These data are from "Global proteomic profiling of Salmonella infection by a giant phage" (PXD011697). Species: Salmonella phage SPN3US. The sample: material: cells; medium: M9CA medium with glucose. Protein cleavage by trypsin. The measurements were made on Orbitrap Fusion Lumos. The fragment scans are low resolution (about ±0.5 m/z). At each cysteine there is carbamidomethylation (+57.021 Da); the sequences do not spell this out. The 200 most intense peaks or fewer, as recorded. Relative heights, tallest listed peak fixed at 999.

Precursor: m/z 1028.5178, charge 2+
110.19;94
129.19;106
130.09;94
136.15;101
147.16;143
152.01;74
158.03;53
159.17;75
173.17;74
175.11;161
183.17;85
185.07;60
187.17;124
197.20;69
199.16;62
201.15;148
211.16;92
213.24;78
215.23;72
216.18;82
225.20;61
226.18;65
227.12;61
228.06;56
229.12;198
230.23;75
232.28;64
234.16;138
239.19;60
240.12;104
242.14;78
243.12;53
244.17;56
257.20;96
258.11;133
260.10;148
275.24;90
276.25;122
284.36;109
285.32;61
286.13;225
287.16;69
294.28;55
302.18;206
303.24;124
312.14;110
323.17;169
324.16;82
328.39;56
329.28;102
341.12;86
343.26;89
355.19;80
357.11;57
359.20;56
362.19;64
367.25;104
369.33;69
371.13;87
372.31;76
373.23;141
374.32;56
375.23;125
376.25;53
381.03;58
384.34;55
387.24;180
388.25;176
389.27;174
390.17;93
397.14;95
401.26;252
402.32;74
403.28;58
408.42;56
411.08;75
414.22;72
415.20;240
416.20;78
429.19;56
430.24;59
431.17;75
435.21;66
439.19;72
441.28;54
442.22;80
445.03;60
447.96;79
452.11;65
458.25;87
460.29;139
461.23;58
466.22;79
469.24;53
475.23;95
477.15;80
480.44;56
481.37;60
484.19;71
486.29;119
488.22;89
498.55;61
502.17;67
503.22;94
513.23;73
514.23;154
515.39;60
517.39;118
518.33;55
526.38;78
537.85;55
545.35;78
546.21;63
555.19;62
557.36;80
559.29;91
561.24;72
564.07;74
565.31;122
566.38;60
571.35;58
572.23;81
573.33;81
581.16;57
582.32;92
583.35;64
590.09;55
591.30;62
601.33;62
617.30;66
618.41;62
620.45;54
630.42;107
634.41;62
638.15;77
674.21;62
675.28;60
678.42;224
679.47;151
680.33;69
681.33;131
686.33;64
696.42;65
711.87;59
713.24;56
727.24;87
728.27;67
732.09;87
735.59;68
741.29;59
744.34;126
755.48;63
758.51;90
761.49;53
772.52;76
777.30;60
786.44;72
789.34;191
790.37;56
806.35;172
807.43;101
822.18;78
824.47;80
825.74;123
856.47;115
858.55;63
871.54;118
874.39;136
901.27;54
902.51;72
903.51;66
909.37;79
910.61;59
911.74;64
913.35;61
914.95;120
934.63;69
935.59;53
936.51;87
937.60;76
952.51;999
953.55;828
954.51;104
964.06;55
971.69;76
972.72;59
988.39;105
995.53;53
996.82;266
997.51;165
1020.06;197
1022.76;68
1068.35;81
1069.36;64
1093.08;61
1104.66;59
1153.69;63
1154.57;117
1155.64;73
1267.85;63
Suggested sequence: IDGEVCDLSDPPKLELQK - high, 99%
Modifications: only the fixed ones
Calculated mass: 2055.0194 Da
Intensity explained: 22%
Bonds covered: 14 of 17
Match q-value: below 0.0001
Order taken from the database: I1-D2, S9-D10
Annotation: 147.16 y_1, 275.24 y_2, 388.25 y_3, 517.39 y_4, 630.42 y_5, 758.51 y_6, 952.51 y_8, 1154.57 y_10, 229.12 b_2, 286.13 b_3, 415.20 b_4, 514.23 b_5, 674.21 b_6, 789.34 b_7, 257.20 y_2-H2O, 211.16 b_2-H2O, 397.14 b_4-H2O, 201.15 a_2, 387.24 a_4, 486.29 a_5, 874.39 a_8, 258.11 a_3 or y_2-NH3, 416.20 b_4+i, 515.39 b_5+i, 518.33 y_4+i, 790.37 b_7+i, 1155.64 y_10+i